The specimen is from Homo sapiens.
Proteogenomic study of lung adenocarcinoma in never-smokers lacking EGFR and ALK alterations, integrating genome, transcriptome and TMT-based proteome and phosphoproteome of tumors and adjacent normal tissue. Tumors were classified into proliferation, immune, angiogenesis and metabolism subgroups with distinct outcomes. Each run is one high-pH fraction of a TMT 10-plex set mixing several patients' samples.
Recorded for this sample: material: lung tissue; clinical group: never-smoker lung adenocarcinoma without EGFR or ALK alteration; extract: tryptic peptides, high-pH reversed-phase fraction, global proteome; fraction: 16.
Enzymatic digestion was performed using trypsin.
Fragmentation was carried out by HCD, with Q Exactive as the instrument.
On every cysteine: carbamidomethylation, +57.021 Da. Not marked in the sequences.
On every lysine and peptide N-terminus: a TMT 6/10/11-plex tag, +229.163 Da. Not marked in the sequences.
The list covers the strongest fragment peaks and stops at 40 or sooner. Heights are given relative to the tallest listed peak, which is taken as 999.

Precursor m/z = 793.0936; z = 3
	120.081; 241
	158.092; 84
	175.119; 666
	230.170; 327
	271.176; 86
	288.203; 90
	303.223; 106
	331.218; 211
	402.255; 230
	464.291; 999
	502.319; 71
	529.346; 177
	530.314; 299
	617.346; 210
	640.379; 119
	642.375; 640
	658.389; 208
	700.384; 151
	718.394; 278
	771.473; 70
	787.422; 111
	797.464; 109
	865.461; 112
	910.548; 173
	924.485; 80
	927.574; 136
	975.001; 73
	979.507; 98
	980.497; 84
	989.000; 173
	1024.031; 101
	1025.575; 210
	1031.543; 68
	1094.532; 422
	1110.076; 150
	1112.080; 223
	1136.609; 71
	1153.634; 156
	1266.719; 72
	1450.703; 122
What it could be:
* TAQSTFNDLQDLREQILR, probability 99%
Modified residues: only the fixed ones
Elemental formula: C99[13C]4H170N29[15N]O34
Monoisotopic mass: 2376.2600 Da
Share of listed intensity explained: 91%
Observed mass: 2376.259 Da
Specificity: one end was not made by the enzyme
Peaks accounted for:
mz,ion
120.081,imm. F
158.092,y1-NH3
175.119,y1
230.170,cleaved tag
271.176,y2-NH3
288.203,y2
303.223,a1
331.218,b1
402.255,b2
464.291,y7++
502.319,a3
529.346,y4
530.314,b3
617.346,b4
640.379,y5-H2O
642.375,y10++
658.389,y5
700.384,b5-H2O
718.394,b5
787.422,p-NH3+++
797.464,y6-NH3
865.461,b6
910.548,y7-NH3
924.485,y15++
927.574,y7
979.507,b7
989.000,b15++
1024.031,y17++
1025.575,y8-NH3
1094.532,b8
1153.634,y9-NH3
1266.719,y10-NH3
1450.703,b11